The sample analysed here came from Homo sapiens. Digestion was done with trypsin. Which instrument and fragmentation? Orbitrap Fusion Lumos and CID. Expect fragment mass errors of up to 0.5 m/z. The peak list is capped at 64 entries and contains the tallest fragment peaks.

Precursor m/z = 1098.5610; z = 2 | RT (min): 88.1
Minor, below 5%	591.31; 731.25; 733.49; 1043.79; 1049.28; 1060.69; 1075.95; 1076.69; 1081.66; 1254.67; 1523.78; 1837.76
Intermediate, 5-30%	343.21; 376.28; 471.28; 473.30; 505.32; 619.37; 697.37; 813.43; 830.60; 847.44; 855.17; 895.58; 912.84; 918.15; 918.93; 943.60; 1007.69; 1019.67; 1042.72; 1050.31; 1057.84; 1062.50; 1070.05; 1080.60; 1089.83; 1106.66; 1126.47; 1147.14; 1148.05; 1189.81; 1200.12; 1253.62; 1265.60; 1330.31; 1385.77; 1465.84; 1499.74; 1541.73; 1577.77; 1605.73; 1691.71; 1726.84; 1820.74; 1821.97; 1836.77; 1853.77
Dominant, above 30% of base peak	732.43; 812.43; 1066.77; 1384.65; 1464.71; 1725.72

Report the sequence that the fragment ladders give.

Converting the precursor at m/z 1098.5610 (2+) to neutral mass gives 2195.107 Da.

y series, read from the C-terminus, beginning at water plus a proton (19.018):
y1 376.28: +357.26 = K(+229.16)
y2 505.32: +129.04 = E
y3 619.37: +114.05 = N
y4 732.43: +113.06 = L/I
y5 847.44: +115.01 = D
y7 1106.66: +259.22 = a gap that could be C(+57.02) + V, or M + Q
y8 1253.62: +146.96 = F
y9 1384.65: +131.03 = M
y10 1499.74: +115.09 = D
y12 1725.72: +225.98 = a gap that could be E + P, or L/I + L/I
y13 1853.77: +128.05 = Q
What remains between the final y ion and the whole peptide (MH+)? 342.34 = L/I with the terminal +229.16

b-ion ladder, read starting at the N-terminus, from a single proton (1.007):
b1 343.21: +342.20 = L/I with the terminal +229.16
b2 471.28: +128.07 = Q
b4 697.37: +226.09 = a gap that could be E + P, or L/I + L/I
b5 812.43: +115.06 = D
b6 943.60: +131.17 = M
b? 1464.71: +521.11 = residues left unassigned
b? 1577.77: +113.06 = L/I
b? 1691.71: +113.94 = N
b? 1820.74: +129.03 = E
Spacing between the final b ion and MH+ minus water: 357.36 = K(+229.16)

Together the steps give (tmt)-LQ(226.09 Da)DMF(259.22 Da)DLNEK(tmt), with each open stretch written as its mass. Read L as L or I.

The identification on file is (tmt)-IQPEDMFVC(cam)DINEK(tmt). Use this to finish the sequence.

- PE: calculated 226.095, observed 226.09
- VC(cam): calculated 259.099, observed 259.22
Whole peptide: calculated 2195.101 Da, measured 2195.107.

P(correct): 0.99
Peaks accounted for: 376.28 (y1), 505.32 (y2), 619.37 (y3), 732.43 (y4), 847.44 (y5), 1106.66 (y7), 1253.62 (y8), 1384.65 (y9), 1499.74 (y10), 1725.72 (y12), 1853.77 (y13), 343.21 (b1), 471.28 (b2), 697.37 (b4), 812.43 (b5), 943.60 (b6), 1464.71 (b10), 1577.77 (b11), 1691.71 (b12), 1820.74 (b13), 1836.77 (y13-NH3), 1062.50 (a7), 733.49 (y4 13C), 813.43 (b5 13C), 1254.67 (y8 13C), 1385.77 (y9 13C), 1465.84 (b10 13C), 1726.84 (y12 13C), 1837.76 (y13-NH3 13C)